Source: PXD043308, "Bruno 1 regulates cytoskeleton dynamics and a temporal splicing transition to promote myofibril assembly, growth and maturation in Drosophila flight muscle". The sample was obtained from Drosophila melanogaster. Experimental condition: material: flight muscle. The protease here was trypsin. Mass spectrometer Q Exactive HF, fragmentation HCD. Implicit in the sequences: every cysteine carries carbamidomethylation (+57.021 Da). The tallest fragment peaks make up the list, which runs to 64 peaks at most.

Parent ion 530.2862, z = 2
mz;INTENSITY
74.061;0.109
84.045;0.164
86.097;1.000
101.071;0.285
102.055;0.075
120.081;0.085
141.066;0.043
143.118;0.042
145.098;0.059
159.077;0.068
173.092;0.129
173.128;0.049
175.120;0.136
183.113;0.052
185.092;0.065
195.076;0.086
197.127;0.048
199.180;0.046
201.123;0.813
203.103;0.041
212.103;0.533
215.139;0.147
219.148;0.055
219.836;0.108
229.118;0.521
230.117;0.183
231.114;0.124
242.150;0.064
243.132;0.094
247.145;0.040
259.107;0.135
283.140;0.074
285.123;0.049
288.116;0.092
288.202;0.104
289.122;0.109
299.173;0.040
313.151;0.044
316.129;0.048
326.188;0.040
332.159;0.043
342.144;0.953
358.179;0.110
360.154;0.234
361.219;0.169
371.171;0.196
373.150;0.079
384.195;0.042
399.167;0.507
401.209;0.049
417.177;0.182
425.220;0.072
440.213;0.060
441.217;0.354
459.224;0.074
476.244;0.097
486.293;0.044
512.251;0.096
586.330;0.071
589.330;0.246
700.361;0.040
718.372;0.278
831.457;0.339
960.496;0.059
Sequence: VEIELDSVR - high
Molecular formula: C45H78N12O17 | Error: -2.8 ppm | Share of listed intensity explained: 38% | Bond coverage: 7 of 8 | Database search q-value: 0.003 | Organism: Drosophila melanogaster | Observed mass: 1058.558 Da
Explained peaks: Imm-E-H2O = 84.045, Imm-L/I = 86.097, Imm-E = 102.055, y1 = 175.120, a2 = 201.123, b2 = 229.118, y3 = 361.219, y4 = 476.244, y5 = 589.330, y6-H2O = 700.361, y6 = 718.372, y7 = 831.457, y8 = 960.496